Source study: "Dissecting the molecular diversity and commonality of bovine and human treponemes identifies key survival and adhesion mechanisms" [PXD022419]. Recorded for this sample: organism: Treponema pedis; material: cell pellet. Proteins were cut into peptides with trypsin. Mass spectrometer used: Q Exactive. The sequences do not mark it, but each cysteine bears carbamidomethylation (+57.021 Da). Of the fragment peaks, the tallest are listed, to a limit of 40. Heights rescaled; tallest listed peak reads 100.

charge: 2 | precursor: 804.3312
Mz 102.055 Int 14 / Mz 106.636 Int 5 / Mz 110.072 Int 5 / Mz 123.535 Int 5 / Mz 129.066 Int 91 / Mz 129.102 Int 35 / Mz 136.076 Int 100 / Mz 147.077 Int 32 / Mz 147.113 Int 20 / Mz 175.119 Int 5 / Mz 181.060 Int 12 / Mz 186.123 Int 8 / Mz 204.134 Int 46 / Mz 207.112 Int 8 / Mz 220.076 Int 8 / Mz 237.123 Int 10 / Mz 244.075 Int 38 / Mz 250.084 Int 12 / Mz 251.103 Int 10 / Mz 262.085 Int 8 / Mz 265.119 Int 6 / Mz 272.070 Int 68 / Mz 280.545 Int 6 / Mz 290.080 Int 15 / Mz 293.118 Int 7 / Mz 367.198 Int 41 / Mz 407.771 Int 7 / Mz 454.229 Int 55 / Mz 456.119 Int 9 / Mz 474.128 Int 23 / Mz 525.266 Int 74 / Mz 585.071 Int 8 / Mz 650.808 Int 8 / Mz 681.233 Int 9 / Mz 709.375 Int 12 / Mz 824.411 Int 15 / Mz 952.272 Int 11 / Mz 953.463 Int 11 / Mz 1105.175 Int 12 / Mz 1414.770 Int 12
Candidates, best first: {"ECSDYEDAIASYGK": "high, 99%"}
PTMs: only the fixed ones
Mass error: +1.3 ppm
Share of listed intensity explained: 61%
Bond coverage: 8 of 13
Precursor neutral mass: 1606.648 Da
Assignments: a1 (102.055) | y1-H2O (129.102) | imm. Y (136.076) | y1 (147.113) | y2-H2O (186.123) | y2 (204.134) | int. SY (251.103) | a2 (262.085) | b2-H2O (272.070) | b2 (290.080) | y3 (367.198) | y4 (454.229) | b4-H2O (474.128) | y5 (525.266) | y8 (824.411) | y9 (953.463)